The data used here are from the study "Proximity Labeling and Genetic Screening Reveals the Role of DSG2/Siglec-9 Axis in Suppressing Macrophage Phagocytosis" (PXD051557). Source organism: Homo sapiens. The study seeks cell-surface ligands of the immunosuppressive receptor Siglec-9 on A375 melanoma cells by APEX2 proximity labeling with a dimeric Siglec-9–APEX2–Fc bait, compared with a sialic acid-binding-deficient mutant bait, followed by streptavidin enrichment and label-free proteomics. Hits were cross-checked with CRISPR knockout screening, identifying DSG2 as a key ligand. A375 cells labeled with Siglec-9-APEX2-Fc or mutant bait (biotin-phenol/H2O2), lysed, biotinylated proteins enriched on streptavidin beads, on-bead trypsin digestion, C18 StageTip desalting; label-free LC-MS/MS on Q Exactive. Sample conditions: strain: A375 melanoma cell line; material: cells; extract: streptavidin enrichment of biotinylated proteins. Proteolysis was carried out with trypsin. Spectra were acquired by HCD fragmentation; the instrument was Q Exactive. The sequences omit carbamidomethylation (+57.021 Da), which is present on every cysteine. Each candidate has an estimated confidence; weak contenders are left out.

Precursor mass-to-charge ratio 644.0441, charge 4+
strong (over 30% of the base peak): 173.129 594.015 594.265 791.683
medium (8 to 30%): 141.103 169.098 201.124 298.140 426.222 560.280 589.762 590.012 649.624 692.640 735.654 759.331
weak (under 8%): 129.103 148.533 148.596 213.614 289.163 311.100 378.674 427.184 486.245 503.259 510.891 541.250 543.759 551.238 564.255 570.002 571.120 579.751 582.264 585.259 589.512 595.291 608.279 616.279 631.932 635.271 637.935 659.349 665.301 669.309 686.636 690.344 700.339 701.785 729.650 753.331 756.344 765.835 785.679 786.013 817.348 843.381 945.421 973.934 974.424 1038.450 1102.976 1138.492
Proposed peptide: SLPAEEGSSGKKDEGGGGSSSQDHGGR
Probability: 0.99
Next best: none
Modified residues: none; Molecular formula: C100H161N35O45; Calculated mass: 2572.1386 Da; Mass error: +3.4 ppm; Intensity explained: 73%; Cleavages seen: 16 of 26; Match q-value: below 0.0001; Protein: G patch domain-containing protein 8 (GPATCH8, Q9UKJ3); Residues: 758-784
Explained peaks: {"173.129": "a2", "201.124": "b2", "213.614": "y4(2+)", "289.163": "y3", "298.140": "PAE internal", "378.674": "y7(2+)", "426.222": "y4", "427.184": "PAEE internal", "510.891": "y16(3+)", "541.250": "y5", "551.238": "y12(2+)", "579.751": "y13(2+)", "594.015": "y25(4+)", "594.265": "y25(4+)+i", "635.271": "y14-18(2+)", "649.624": "y21(3+)", "669.309": "y6", "692.640": "y22(3+)", "701.785": "y15(2+)", "735.654": "y23(3+)", "756.344": "y7", "759.331": "y24(3+)", "765.835": "y16(2+)", "791.683": "y25(3+)", "843.381": "y8", "945.421": "y20(2+)", "973.934": "y21(2+)", "1038.450": "y22(2+)", "1102.976": "y23(2+)", "1138.492": "y24(2+)"}